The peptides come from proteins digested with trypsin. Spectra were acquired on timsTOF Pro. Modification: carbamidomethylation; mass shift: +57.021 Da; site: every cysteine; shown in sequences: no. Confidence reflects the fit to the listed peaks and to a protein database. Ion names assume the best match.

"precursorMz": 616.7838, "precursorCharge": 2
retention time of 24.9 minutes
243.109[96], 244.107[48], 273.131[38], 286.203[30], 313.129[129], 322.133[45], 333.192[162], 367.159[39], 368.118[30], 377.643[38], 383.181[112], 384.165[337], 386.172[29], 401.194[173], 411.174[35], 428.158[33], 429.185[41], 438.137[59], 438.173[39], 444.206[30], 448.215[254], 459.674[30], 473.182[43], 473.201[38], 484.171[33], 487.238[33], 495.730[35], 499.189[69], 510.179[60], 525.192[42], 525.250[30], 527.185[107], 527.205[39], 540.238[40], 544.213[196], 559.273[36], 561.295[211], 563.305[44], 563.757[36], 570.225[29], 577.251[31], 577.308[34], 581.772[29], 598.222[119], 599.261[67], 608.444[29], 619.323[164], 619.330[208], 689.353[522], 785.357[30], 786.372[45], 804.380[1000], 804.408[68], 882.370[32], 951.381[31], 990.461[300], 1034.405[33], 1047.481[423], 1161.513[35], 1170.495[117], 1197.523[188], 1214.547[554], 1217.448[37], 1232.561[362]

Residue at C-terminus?
Arginine, i.e. R.

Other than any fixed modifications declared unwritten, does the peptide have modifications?
The answer is no.

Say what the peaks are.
{"y3 +TGR": 333.192, "y4 +D": 448.215, "y5 +L": 561.295, "y7 +AG": 689.353, "y8 +D": 804.380, "y9 +W": 990.461, "y9++": 495.730, "y10 +G": 1047.481, "y11 +N": 1161.513, "b3 +ANG": 243.109, "b4 +W": 429.185, "b5 +D": 544.213, "b8 +AGL": 785.357, "y8-H2O": 786.372, "b4-H2O": 411.174, "b5-NH3": 527.185, "b6-NH3": 598.222, "b9-H2O": 882.370, "a4": 401.194, "p": 1232.561, "int(GW)": 244.107}

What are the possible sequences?
ANGWDAGLDTGR - very strong, 99%

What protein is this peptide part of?
Porin (CCNA_02982, A0A0H3CBY4), residues 331 to 342.

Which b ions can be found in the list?
b3, b4, b5 and b8.

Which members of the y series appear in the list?
y3, y4, y5, y7, y8, y9, y10 and y11.

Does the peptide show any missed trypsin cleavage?
It has none.